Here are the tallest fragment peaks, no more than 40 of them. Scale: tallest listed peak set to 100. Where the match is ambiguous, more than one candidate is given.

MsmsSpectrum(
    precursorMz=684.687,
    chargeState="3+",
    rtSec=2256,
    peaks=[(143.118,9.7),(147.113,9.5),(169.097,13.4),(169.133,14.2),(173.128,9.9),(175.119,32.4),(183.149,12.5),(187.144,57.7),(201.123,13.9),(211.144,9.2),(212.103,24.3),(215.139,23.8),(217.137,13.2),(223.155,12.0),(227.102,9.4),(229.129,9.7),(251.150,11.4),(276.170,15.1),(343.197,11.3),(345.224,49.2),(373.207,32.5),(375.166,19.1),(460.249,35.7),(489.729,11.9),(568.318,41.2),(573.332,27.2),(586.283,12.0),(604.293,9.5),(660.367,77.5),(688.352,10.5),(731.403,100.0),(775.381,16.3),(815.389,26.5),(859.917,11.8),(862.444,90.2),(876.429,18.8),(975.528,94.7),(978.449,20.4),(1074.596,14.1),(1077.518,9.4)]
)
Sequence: TLQSSSPNYVLMASLDVAR 0.99
Molecular formula: C88H146N24O30S | Monoisotopic mass: 2051.0357 Da | Cleavages seen: 13 of 18 | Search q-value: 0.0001 | Neutral mass: 2051.039 Da | Residues the ladder does not order: T1-L2, P7-N8, V17-A18
Matched peaks: y_7 (731.403), y_9 (975.528), y_8 (862.444), y_6 (660.367), a_2 (187.144), y_3 (345.224), y_4 (460.249), y_1 (175.119), y_5 (573.332), b_8 (815.389), internal-PN (212.103), b_2 (215.139), b_9 (978.449), internal-PNY (375.166), y_10 (1074.596), internal-SL (201.123), b_6-H2O (586.283), b_3 (343.197), internal-SL-CO (173.128), y_2-NH3 (229.129), b_6 (604.293), b_10 (1077.518)

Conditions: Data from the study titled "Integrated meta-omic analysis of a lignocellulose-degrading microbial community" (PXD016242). Sample conditions: organism: SEM1b microbial consortium (Ruminiclostridium thermocellum, Coprothermobacter proteolyticus, Methanothermobacter thermautotrophicus and others); material: cells from culture; medium: spruce cellulose medium; time: 18 h. The digestion used trypsin. Instrument: Q Exactive (fragmentation by HCD).